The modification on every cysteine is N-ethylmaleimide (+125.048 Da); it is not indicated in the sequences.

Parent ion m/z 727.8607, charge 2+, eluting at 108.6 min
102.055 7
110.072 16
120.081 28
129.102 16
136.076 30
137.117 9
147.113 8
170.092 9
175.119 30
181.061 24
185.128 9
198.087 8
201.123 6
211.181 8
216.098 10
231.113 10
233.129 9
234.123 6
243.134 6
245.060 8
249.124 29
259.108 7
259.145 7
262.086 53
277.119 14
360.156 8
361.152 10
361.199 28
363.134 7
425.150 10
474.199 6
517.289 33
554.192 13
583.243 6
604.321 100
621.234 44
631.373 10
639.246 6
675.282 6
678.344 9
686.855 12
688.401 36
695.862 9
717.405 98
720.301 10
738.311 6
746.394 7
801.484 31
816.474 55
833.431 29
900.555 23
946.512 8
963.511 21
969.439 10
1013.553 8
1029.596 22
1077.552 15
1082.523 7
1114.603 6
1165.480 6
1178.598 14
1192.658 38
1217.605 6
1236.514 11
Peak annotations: y1 +R (175.119); y2 +W (361.199); y4 +GV (517.289); y5 +S (604.321); y6 +I (717.405); y7 +V (816.474); y8 +M(+15.99) (963.511); y9 +N (1077.552); y10 +T (1178.598); b2 +EF (277.119); b5 +TNM(+15.99) (639.246); b6 +V (738.311); y9-CH4SO (1013.553); y10-CH4SO (1114.603); b2-H2O (259.108); b3-H2O (360.156); b4-H2O (474.199); b5-H2O (621.234); b6-H2O (720.301); a1 (102.055); a2 (249.124); p-CH4SO++ (695.862); int(TN-H2O) (198.087); int(IS) (201.123); int(TN) (216.098); int(NM(+15.99)V) (361.152); int(TNM(+15.99)) (363.134); imm F (120.081)
Top candidate: EFTNM(+15.99)VISGVWR (prob. 99%)
Theoretical neutral mass: 1453.7024 Da | Precursor error: +3.1 ppm | Cleavages seen: 9 of 11 | From protein: Glucose-6-phosphate isomerase (Pgi, P52029) | Location: 136-147 | Species: Drosophila melanogaster | Observed mass: 1453.707 Da
Looks chimeric with: NM(+15.99)YEVIGLTLER [z=2] - b2 (262.086); b3 (425.150); b4 (554.192); y6 (688.401); y7 (801.484); y8 (900.555); y9 (1029.596); y10 (1192.658)

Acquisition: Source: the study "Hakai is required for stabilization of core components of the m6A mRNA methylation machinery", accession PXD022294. Taxon: Drosophila melanogaster. Cleavage enzyme: trypsin. Recorded with HCD fragmentation (instrument: Q Exactive Plus).